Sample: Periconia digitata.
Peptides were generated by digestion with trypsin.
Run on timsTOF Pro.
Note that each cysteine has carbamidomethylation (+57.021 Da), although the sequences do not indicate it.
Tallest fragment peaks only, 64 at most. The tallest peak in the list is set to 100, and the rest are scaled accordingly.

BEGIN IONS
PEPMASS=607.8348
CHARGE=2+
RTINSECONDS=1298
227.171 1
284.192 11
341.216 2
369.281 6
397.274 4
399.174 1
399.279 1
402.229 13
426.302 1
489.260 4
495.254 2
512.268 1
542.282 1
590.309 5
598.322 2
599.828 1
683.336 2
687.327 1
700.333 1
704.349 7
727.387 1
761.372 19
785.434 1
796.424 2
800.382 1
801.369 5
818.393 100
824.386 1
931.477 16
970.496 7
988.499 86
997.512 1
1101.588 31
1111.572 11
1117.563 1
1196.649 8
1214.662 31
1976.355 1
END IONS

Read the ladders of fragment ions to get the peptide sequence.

The 2+ precursor ion, m/z 607.8348, has neutral mass 1213.655 Da.

We read the y series from the C-terminus, starting from water plus a proton (19.018):
y? 402.229: +383.211 = an unread stretch
y? 489.260: +87.031 = S
y? 590.309: +101.049 = T
y? 704.349: +114.040 = N
y? 761.372: +57.023 = G
y? 818.393: +57.021 = G
y? 931.477: +113.084 = L/I
y? 988.499: +57.022 = G
y? 1101.588: +113.089 = L/I
What remains between the final y ion and the whole peptide (MH+)? 113.07 = L/I

b series from the N-terminal end, starting value H+ (1.007):
b2 227.171: +226.164 = tentatively L/I + L/I
b3 284.192: +57.021 = G
b4 397.274: +113.082 = L/I
b? 997.512: +600.238 = an unread stretch
Gap from the last b ion to MH+ - H2O: 199.14 = a gap, perhaps A + K

Between the cleavages of b 997.512 and y 402.229, by the precursor mass: 184.07 = a gap, perhaps P + S

These singly charged ions give only part of the sequence: LLGLGGNTS(184.07 Da)(199.14 Da). Read L as L or I.

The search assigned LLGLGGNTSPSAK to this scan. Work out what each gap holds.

184.07: PS, 184.085 by calculation
199.14: AK, 199.132 by calculation
The peptide's calculated mass is 1213.667 Da.

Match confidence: very strong, 99%
Assignments: 402.229 y4; 489.260 y5; 590.309 y6; 704.349 y7; 761.372 y8; 818.393 y9; 931.477 y10; 988.499 y11; 1101.588 y12; 227.171 b2; 284.192 b3; 397.274 b4; 997.512 b11; 687.327 y7-17; 800.382 y9-18; 801.369 y9-17; 970.496 y11-18; 542.282 y12-18^2; 796.424 b9-17; 369.281 a4; 1214.662 prec; 341.216 internal LGLG